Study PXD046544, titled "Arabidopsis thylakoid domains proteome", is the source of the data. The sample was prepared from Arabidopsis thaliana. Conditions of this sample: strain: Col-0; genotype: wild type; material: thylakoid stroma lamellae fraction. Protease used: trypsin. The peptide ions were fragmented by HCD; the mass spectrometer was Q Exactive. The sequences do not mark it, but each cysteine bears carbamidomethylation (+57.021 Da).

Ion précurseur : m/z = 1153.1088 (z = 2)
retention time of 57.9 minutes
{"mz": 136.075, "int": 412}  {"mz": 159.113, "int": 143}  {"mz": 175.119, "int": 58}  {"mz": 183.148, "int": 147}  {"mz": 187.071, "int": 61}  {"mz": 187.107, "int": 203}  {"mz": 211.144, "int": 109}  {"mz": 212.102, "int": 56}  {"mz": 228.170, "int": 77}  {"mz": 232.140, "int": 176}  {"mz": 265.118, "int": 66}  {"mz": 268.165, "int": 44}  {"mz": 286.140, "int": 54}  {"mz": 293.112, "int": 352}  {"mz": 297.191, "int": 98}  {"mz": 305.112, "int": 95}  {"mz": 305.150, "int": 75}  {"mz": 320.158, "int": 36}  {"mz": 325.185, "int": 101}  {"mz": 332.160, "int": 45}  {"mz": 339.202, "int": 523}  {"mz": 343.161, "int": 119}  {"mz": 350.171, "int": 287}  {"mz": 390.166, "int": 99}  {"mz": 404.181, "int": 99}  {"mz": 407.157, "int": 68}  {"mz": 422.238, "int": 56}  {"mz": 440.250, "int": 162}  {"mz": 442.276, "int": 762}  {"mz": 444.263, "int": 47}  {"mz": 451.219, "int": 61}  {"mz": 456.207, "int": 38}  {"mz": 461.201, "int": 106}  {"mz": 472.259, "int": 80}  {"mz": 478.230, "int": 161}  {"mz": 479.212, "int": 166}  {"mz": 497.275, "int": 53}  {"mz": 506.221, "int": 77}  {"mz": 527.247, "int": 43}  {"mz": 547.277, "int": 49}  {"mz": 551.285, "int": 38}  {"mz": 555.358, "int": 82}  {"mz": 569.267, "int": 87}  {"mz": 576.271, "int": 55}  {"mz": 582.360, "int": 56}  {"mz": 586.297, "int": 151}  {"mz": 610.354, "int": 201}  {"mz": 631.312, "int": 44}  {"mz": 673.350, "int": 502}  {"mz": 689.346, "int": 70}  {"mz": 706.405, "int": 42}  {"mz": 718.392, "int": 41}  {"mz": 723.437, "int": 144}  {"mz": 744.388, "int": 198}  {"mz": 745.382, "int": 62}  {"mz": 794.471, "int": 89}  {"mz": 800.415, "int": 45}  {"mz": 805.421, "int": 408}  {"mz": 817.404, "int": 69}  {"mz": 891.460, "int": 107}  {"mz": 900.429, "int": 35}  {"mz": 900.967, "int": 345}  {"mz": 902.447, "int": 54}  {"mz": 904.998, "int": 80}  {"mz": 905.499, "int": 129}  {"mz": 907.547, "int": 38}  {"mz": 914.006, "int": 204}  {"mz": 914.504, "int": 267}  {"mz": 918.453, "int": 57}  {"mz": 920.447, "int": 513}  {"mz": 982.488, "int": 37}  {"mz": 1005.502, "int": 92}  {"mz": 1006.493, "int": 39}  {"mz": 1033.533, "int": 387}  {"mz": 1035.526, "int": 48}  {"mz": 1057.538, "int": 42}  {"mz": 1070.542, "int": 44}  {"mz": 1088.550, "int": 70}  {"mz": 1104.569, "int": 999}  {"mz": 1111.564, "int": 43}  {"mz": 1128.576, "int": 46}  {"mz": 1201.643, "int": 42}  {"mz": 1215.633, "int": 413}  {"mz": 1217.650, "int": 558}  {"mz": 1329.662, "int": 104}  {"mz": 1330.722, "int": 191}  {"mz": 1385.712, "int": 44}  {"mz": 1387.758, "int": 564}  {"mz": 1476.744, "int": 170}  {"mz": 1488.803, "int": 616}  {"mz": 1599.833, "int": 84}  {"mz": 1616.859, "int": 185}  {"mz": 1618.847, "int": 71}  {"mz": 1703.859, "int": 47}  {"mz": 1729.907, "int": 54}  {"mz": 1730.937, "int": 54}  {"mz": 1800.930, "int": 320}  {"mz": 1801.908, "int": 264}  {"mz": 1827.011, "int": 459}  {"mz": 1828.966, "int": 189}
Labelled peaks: 175.119 is y1, 232.140 is y2, 442.276 is y4, 555.358 is y5, 718.392 is y6, 805.421 is y7, 920.447 is y8, 1033.533 is y9, 1104.569 is y10, 1217.650 is y11, 1387.758 is y13, 1488.803 is y14, 1616.859 is y15, 1827.011 is y17, 914.006 is y17 2+, 187.107 is b2, 350.171 is b3, 479.212 is b4, 576.271 is b5, 689.346 is b6, 817.404 is b7, 918.453 is b8, 1088.550 is b10, 1201.643 is b11, 1599.833 is y15-NH3, 800.415 is y15-NH3 2+, 904.998 is y17-H2O 2+, 905.499 is y17-NH3 2+, 332.160 is b3-H2O, 461.201 is b4-H2O, 1070.542 is b10-H2O, 159.113 is a2, 451.219 is a4, 183.148 is PL-CO internal, 211.144 is PL internal, 265.118 is YE-CO internal, 268.165 is PIG internal, 293.112 is YE internal, 339.202 is PLQ internal, 390.166 is YEP internal, 440.250 is PLQT internal, 610.354 is PLQTGL internal, 136.075 is immonium Y, 914.504 is y17 2+ iso1
Best candidate: SVYEPLQTGLIAIDSM(diox)IPIGR, fairly high, 90%
Modified residues: dioxidation on M16
Chemical formula: C102H169N25O33S
Explained intensity: 64%
Species: Arabidopsis thaliana
Precursor neutral mass: 2304.203 Da